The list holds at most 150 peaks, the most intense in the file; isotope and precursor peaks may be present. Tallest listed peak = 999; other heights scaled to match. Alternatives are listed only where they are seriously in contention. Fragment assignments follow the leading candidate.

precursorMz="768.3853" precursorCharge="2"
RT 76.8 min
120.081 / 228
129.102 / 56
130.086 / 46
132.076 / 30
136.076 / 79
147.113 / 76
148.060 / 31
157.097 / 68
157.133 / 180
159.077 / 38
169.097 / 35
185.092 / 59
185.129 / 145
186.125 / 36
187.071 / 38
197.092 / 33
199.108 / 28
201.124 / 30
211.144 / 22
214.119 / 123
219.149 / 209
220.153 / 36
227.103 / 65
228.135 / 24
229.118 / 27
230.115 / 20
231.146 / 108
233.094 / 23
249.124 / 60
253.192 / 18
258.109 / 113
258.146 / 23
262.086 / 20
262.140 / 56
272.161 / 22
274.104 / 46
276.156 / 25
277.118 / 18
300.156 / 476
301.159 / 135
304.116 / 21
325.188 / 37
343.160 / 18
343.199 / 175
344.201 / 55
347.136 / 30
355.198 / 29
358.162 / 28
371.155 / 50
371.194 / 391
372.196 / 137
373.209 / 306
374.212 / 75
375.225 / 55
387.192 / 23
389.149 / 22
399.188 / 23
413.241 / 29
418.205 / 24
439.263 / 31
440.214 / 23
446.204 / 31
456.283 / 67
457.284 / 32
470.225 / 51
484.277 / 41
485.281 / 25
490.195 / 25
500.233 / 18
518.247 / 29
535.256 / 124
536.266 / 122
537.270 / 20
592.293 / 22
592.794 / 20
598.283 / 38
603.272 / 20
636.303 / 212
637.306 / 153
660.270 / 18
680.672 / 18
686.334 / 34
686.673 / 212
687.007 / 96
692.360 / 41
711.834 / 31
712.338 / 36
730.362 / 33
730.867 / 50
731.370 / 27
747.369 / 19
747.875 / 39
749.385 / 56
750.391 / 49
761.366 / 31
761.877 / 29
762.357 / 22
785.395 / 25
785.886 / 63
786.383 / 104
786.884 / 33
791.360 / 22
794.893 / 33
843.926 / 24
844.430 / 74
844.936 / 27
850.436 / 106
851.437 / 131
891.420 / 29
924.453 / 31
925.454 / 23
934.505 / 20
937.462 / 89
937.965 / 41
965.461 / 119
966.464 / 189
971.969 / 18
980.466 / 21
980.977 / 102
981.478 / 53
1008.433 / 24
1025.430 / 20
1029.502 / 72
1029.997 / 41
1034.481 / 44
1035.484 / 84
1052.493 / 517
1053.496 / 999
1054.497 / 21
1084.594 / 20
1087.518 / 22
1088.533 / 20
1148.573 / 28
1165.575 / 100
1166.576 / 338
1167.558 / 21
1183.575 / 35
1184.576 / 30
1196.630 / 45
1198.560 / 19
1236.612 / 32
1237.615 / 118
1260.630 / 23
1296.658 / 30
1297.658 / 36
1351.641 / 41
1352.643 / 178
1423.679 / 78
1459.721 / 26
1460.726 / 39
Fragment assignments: 147.113 y1 +K | 262.140 y2 +D | 375.225 y3 +L | 535.256 y4 +C(+57.02) | 636.303 y5 +T | 749.385 y6 +I | 850.436 y7 +T | 965.461 y8 +D | 1052.493 y9 +S | 1165.575 y10 +I | 1236.612 y11 +A | 1351.641 y12 +D | 185.129 b2 +IA | 300.156 b3 +D | 371.194 b4 +A | 484.277 b5 +I | 686.334 b7 +SD | 129.102 y1-H2O | 130.086 y1-NH3 | 1034.481 y9-H2O | 157.133 a2 | 272.161 a3 | 343.199 a4 | 456.283 a5 | 258.109 ADA internal | 304.116 SDT internal | 389.149 C(+57.02)LD internal | 490.195 TC(+57.02)LD internal | 301.159 b3 isotope | 344.201 a4 isotope | 372.196 b4 isotope | 457.284 a5 isotope | 485.281 b5 isotope | 637.306 y5 isotope | 750.391 y6 isotope
Candidates:
1. IADAISDTITC(+57.02)LDK (firm)
Elemental formula: C64H110N16O25S; Precursor mass error: +0.8 ppm; Share of listed intensity explained: 36%; Bonds covered: 12 of 13; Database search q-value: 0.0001; From protein: Uncharacterized protein (KIW84_050541, A0A9D4WK44); Protein positions: 198-211; Organism: Pisum sativum; Measured neutral mass: 1534.756 Da

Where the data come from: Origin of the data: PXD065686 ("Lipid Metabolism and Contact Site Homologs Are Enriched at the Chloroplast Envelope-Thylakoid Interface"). Species sampled: Lathyrus oleraceus. Sample details: material: chloroplast membrane fraction; extract: sucrose gradient membrane fraction, in-gel tryptic digest. The proteins were cleaved with trypsin. Tandem mass spectra were obtained on Orbitrap Eclipse.